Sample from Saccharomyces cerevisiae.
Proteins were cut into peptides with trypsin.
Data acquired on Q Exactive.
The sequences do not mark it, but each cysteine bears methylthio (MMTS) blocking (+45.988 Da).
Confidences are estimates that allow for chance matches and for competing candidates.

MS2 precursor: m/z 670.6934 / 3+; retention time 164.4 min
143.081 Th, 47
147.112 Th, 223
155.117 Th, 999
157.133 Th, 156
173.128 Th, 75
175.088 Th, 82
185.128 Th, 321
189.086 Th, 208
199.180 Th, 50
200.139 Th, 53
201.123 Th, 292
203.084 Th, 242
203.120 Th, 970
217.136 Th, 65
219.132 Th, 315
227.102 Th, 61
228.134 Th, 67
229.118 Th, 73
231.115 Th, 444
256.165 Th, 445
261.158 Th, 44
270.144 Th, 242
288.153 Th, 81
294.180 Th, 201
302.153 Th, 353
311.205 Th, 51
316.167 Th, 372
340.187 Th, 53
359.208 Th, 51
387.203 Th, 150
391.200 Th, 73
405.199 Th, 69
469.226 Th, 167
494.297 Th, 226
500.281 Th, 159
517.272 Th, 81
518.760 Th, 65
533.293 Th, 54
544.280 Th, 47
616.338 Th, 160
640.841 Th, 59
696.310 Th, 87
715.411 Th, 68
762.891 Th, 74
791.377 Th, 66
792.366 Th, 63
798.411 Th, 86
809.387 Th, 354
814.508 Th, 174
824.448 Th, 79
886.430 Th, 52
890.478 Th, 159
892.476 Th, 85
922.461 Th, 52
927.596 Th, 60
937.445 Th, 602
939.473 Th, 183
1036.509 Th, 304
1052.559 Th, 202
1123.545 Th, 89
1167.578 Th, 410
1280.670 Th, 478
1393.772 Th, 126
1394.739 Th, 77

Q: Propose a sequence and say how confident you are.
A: VMALAMILDLDKSDSLFK, confident

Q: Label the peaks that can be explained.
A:
147.11,y1+
203.12,a2+
231.12,b2+
256.17,int ALA
294.18,y2+
302.15,b3+
316.17,int MAL
387.20,int MALA
494.30,y4+
640.84,y11++
762.89,y13++
798.41,y14++
824.45,y7+
890.48,y16++
939.47,y8+
1052.56,y9+
1167.58,y10+
1280.67,y11+